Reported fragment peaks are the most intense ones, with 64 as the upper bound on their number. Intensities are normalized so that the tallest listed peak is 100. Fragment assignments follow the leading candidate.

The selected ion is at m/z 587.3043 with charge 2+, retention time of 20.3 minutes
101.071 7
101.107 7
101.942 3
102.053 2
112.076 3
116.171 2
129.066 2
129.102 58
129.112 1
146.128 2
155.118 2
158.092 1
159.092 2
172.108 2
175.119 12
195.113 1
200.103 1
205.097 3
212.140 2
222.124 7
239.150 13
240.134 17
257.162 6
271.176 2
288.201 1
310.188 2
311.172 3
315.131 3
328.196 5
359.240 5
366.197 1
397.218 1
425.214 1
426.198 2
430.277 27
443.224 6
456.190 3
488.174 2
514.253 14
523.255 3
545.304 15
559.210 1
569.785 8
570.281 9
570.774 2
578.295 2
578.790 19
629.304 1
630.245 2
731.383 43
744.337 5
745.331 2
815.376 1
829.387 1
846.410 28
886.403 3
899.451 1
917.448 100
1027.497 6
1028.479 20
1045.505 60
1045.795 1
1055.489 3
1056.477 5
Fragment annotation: 175.119 is y1 +R | 288.201 is y2 +L | 359.240 is y3 +A | 430.277 is y4 +A | 545.304 is y5 +D | 731.383 is y6 +W | 366.197 is y6^2 | 846.410 is y7 +D | 917.448 is y8 +A | 1045.505 is y9 +Q | 523.255 is y9^2 | 257.162 is b2 +KQ | 328.196 is b3 +A | 443.224 is b4 +D | 629.304 is b5 +W | 744.337 is b6 +D | 815.376 is b7 +A | 886.403 is b8 +A | 158.092 is y1-17 | 271.176 is y2-17 | 829.387 is y7-17 | 1027.497 is y9-18 | 1028.479 is y9-17 | 514.253 is y9-18^2 | 239.150 is b2-18 | 240.134 is b2-17 | 310.188 is b3-18 | 311.172 is b3-17 | 425.214 is b4-18 | 426.198 is b4-17 | 101.107 is a1 | 578.295 is parent-18^2 | 578.790 is parent-17^2 | 172.108 is int. QA-28 | 200.103 is int. QA | 315.131 is int. QAD | 488.174 is int. ADWD | 101.071 is imm(Q) | 129.112 is imm(R) | 159.092 is imm(W)
Rank 1: KQADWDAALR
ID confidence: 99%
Alternative assignments: n/a
Chemical formula: C51H80N16O16
Calculated mass: 1172.5938 Da
Error: +0.2 ppm
Intensity explained: 78%
Protein: Methylmalonyl-CoA mutase (Amuc_1984, B2UNS9)
Residues: 130-139
Organism: Akkermansia muciniphila
Observed mass: 1172.594 Da
Order not shown by the fragments: none

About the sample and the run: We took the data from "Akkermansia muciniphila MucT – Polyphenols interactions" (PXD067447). Source organism: Akkermansia muciniphila ATCC BAA-835. Recorded for this sample: strain: MucT (ATCC BAA-835); material: cells; medium: basal medium; treatment: vehicle control; time: 21 h. Peptides were produced with trypsin as the protease. Instrument used: Orbitrap Exploris 480. Fragmentation used: HCD.